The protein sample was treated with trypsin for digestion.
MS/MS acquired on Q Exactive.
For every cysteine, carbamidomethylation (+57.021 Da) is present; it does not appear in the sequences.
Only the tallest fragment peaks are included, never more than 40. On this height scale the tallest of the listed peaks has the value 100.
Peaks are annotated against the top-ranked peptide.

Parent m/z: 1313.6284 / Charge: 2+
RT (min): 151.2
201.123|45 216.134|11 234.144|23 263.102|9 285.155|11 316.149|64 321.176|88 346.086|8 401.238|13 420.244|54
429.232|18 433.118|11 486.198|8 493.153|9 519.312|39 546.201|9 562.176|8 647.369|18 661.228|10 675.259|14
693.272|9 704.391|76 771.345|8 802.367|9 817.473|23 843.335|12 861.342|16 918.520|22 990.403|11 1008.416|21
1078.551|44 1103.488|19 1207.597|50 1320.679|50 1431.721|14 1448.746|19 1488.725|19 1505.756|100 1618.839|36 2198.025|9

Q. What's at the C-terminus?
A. Lysine, written K.

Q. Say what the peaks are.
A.
- 1505.76: y14
- 321.18: y3
- 704.39: y7
- 316.15: b3
- 420.24: y4
- 1320.68: y12
- 1207.60: y11
- 201.12: b2
- 1078.55: y10
- 519.31: y5
- 1618.84: y15
- 817.47: y8
- 234.14: y2
- 918.52: y9
- 1008.42: b9
- 1448.75: y13
- 1103.49: b10-H2O
- 1488.73: y14-NH3
- 429.23: b4
- 647.37: y6
- 861.34: b8
- 1431.72: y13-NH3
- 401.24: a4
- 843.34: b8-H2O
- 433.12: internal SDDD
- 285.16: internal GQV
- 216.13: y2-H2O
- 990.40: b9-H2O
- 2198.03: y20
- 263.10: internal DF
- 493.15: internal DDDF
- 346.09: internal DDD

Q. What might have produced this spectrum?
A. TVDLSDDDFLGQLECTLGQVVSSK
Assignment confidence: 0.99